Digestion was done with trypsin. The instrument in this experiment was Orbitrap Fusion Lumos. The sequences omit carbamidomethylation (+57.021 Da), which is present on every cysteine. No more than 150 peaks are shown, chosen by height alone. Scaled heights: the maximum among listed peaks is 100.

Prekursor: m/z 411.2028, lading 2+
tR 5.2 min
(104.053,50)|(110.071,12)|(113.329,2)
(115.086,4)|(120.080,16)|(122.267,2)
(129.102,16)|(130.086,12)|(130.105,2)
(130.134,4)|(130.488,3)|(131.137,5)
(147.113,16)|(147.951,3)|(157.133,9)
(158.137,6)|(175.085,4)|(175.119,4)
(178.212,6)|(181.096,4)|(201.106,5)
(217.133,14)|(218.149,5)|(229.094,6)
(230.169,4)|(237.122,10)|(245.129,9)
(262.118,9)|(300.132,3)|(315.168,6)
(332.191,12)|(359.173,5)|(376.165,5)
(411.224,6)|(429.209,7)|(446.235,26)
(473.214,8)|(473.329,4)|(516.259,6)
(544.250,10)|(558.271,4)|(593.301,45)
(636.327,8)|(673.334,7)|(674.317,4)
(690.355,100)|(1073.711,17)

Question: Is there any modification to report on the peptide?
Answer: No.

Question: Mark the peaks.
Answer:
104.053: imm M
120.080: imm F
129.102: y1-H2O
130.086: y1-NH3
130.105: y1-H2O 13C
147.113: y1
201.106: a2
217.133: PF-CO internal
218.149: y2
229.094: NN internal
245.129: PF internal
262.118: FN internal
300.132: NNA internal
315.168: y3-NH3
332.191: y3
359.173: PFN internal
376.165: b3
429.209: y4-NH3
446.235: y4
473.214: PFNN internal
544.250: PFNNA internal
593.301: y5
673.334: y6-NH3
690.355: y6

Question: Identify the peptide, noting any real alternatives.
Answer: {"MPFNNAK": "99%"}

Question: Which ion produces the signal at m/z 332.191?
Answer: Assignment for m/z 332.191: y3, i.e. the last 3 residues (NAK), charge 1+.

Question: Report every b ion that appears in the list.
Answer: b3.

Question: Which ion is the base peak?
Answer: What appears at m/z 690.355 is y6, namely the last 6 residues (PFNNAK), charge 1+.

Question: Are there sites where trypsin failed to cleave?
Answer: No site was missed.